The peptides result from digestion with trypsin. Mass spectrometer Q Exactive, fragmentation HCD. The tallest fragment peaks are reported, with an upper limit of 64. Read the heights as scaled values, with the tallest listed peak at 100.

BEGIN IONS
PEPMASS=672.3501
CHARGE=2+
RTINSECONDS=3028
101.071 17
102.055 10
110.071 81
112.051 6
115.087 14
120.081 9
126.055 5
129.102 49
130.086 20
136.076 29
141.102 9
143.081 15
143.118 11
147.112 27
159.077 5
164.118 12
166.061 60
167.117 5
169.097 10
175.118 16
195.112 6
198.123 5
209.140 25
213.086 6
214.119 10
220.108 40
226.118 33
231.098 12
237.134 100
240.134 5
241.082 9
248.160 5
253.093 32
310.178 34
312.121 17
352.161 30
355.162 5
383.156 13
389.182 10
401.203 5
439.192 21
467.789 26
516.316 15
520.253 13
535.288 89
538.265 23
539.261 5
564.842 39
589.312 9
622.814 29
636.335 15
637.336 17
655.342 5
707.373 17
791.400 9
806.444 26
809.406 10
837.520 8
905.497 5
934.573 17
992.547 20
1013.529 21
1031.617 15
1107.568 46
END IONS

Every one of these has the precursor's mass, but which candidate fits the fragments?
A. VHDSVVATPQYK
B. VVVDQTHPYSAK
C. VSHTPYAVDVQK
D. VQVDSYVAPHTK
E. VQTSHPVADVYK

The answer is A, VHDSVVATPQYK.

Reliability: 99%
Ions assigned: Q immonium at 101.071 | H immonium at 110.071 | y1-H2O at 129.102 | y1-NH3 at 130.086 | Y immonium at 136.076 | y1 at 147.112 | PQ-CO internal at 198.123 | a2 at 209.140 | PQ internal at 226.118 | b2 at 237.134 | HD internal at 253.093 | y2 at 310.178 | b3 at 352.161 | PQY internal at 389.182 | DSVV internal at 401.203 | b4 at 439.192 | b5-H2O at 520.253 | y4 at 535.288 | b5 at 538.265 | y11++ at 622.814 | y5 at 636.335 | b6 at 637.336 | y6 at 707.373 | b8-H2O at 791.400 | y7 at 806.444 | b8 at 809.406 | y8 at 905.497 | y9 at 992.547 | y10 at 1107.568